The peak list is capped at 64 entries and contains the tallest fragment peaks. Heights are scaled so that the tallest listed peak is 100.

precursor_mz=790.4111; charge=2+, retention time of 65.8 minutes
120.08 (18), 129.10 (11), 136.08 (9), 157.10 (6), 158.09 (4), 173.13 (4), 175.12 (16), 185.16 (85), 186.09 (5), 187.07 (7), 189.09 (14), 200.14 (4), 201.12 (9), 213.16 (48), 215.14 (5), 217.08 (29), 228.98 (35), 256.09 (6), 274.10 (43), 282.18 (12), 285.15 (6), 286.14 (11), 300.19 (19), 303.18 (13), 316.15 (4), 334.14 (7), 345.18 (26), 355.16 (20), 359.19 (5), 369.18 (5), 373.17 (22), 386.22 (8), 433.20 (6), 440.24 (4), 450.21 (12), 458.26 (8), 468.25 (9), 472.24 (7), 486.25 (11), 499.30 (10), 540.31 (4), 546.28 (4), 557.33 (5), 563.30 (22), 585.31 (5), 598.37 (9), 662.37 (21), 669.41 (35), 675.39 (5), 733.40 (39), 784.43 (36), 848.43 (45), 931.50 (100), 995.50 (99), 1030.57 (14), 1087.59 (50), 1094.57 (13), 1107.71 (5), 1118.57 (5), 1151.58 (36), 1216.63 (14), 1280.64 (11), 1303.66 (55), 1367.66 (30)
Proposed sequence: VLSEGVFDAVIM(ox)GAR, probability 0.99
Modified residues: oxidation on M12 | Precursor error: +0.0 ppm | Share of listed intensity explained: 85% | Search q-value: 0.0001
Assignments: 120.08 = immonium F, 129.10 = int. GV-CO, 157.10 = int. GV, 158.09 = y1-NH3, 173.13 = int. LS-CO, 175.12 = y1, 185.16 = a2, 187.07 = int. EG, 189.09 = int. SE-CO, 201.12 = int. LS, 213.16 = b2, 217.08 = int. SE, 256.09 = int. SEG-H2O, 274.10 = int. SEG, 282.18 = b3-H2O, 286.14 = int. EGV, 300.19 = b3, 303.18 = y3, 334.14 = int. FDA, 373.17 = int. SEGV, 450.21 = y4, 458.26 = a5, 468.25 = b5-H2O, 486.25 = b5, 499.30 = y5-CH4SO, 563.30 = y5, 585.31 = b6, 662.37 = y6, 669.41 = y7-CH4SO, 733.40 = y7, 784.43 = y8-CH4SO, 848.43 = y8, 931.50 = y9-CH4SO, 995.50 = y9, 1030.57 = y10-CH4SO, 1087.59 = y11-CH4SO, 1094.57 = y10, 1151.58 = y11, 1216.63 = y12-CH4SO, 1280.64 = y12, 1303.66 = y13-CH4SO, 1367.66 = y13

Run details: Sample details: organism: Metallosphaera javensis; material: whole cells; treatment: none (host monoculture). Digestion was done with trypsin. Measured on Orbitrap Exploris 480 (HCD).